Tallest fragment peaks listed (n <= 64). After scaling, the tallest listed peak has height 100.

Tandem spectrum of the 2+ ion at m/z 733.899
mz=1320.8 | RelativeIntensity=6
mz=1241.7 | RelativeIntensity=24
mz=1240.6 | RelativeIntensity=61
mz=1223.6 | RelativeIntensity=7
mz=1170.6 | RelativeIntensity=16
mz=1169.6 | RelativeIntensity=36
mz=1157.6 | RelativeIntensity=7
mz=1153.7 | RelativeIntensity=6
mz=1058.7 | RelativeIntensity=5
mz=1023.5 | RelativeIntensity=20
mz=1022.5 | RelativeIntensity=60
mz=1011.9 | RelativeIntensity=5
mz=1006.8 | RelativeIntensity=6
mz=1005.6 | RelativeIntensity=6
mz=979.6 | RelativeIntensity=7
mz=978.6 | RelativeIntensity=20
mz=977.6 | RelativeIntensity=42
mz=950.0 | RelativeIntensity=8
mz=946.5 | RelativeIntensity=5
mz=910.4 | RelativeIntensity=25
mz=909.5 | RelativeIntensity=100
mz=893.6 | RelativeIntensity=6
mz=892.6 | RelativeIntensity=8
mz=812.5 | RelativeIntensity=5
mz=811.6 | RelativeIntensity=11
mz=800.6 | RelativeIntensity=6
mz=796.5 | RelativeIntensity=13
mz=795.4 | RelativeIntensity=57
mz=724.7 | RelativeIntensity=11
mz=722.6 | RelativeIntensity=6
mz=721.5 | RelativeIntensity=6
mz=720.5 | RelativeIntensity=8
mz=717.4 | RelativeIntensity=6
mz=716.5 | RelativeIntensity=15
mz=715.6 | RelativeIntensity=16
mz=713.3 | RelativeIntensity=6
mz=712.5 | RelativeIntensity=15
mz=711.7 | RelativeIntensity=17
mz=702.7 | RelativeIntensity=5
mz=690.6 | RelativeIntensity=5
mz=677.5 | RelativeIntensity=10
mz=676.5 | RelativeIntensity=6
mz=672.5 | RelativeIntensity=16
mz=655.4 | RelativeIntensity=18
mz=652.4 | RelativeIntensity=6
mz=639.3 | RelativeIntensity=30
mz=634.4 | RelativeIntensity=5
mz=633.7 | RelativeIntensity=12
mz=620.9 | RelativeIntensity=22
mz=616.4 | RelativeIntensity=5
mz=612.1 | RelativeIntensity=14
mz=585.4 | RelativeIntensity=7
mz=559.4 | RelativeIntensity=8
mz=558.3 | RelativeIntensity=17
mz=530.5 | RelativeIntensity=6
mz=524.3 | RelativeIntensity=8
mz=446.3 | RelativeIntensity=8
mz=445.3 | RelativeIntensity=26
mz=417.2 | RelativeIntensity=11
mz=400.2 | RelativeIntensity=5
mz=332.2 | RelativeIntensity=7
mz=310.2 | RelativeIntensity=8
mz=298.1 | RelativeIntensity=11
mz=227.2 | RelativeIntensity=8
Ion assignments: 310.2: y_2; 524.3: y_4; 639.3: y_5; 795.4: y_7; 909.5: y_8; 1022.5: y_9; 1169.6: y_10; 585.4: y_10++; 1240.6: y_11; 620.9: y_11++; 677.5: y_12++; 227.2: b_2; 298.1: b_3; 445.3: b_4; 558.3: b_5; 672.5: b_6; 1058.7: b_10; 1157.6: b_11; 1320.8: b_12; 1005.6: y_9-NH3; 1223.6: y_11-NH3; 655.4: b_6-NH3; 811.6: b_8-NH3; 417.2: a_4; 800.6: a_8; 446.3: b_4 M+1; 559.4: b_5 M+1; 796.5: y_7 M+1; 812.5: b_8-NH3 M+1; 910.4: y_8 M+1; 1023.5: y_9 M+1; 1170.6: y_10 M+1; 1241.7: y_11 M+1
Shortlist:
* ILAFLNGVDDVYK (prob. 0.99)
Formula: C69H107N15O20
Monoisotopic mass: 1465.7817 Da
Explained intensity: 69%
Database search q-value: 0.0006
Protein: Alanine--tRNA ligase (alaS, A0A1M5ZIY5)
Protein's organism: Butyrivibrio fibrisolvens
Precursor neutral mass: 1465.783 Da
Order not shown by the fragments: G7-V8

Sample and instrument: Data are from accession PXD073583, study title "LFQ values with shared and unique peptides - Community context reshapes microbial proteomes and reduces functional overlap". Recorded for this sample: medium: YCFA medium. Protease used: trypsin. Fragmentation method: CID. Expect fragment mass errors of up to 0.5 m/z.